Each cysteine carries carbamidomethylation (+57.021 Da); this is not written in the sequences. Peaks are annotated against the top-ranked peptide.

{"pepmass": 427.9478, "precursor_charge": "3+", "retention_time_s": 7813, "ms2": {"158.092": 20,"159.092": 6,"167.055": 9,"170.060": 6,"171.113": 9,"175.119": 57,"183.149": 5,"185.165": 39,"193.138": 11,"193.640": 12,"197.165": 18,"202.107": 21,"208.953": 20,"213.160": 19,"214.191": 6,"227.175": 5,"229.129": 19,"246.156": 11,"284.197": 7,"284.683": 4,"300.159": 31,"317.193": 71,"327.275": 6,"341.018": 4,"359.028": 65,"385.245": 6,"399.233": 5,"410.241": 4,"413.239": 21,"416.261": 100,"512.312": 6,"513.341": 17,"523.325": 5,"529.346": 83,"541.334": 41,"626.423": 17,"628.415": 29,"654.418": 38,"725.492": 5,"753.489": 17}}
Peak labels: y1-NH3 at 158.09, internal IG at 171.11, y1 at 175.12, internal LV-CO at 185.17, internal LV at 213.16, a2 at 214.19, internal IL at 227.18, y2-NH3 at 229.13, y2 at 246.16, internal LVA at 284.20, y3 at 317.19, y11^3+ at 385.25, y4-NH3 at 399.23, b4-H2O at 410.24, internal IGEI at 413.24, y4 at 416.26, a5 at 513.34, b5-H2O at 523.33, y5 at 529.35, b5 at 541.33, a6 at 626.42, y6 at 628.42, b6 at 654.42, a7 at 725.49, b7 at 753.49
ID: KIGEILVLVAAR (high)
Mods: none | Formula: C59H108N16O15 | Calculated monoisotopic mass: 1280.8180 Da | Mass error: +2.8 ppm | Backbone bonds with an ion: 8 of 11 | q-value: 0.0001

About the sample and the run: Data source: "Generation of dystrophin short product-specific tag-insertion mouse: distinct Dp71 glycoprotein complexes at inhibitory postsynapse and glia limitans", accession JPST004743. Derived from Mus musculus. Cleaved with trypsin. The measurements used Q Exactive as the mass spectrometer and HCD for fragmentation.